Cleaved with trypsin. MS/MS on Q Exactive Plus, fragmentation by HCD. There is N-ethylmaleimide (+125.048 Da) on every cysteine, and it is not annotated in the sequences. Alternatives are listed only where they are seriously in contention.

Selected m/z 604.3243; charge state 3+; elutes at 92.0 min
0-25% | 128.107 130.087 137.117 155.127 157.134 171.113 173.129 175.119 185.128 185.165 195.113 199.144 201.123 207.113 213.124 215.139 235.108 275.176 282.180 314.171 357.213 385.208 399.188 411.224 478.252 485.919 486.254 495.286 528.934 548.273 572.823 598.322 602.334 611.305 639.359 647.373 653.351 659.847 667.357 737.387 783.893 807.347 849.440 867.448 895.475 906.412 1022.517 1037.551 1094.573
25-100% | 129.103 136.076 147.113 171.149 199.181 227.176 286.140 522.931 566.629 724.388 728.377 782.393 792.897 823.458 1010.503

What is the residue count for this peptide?
Peptide length = 15 residues.

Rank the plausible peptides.
  LLEHDVDRLLETTEK, very strong

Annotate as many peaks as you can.
y1-H2O+ 129.103
y1-NH3+ 130.087
y1+ 147.113
a2+ 199.181
b2+ 227.176
y4+ 478.252
y12+++ 485.919
y12+++ M+1 486.254
y8++ 495.286
y13+++ 528.934
y14+++ 566.629
precursor-H2O+++ 598.322
y10++ 602.334
y11++ 659.847
b11++ 667.357
y12++ 728.377
y13-H2O++ 783.893
y13++ 792.897
y14++ 849.440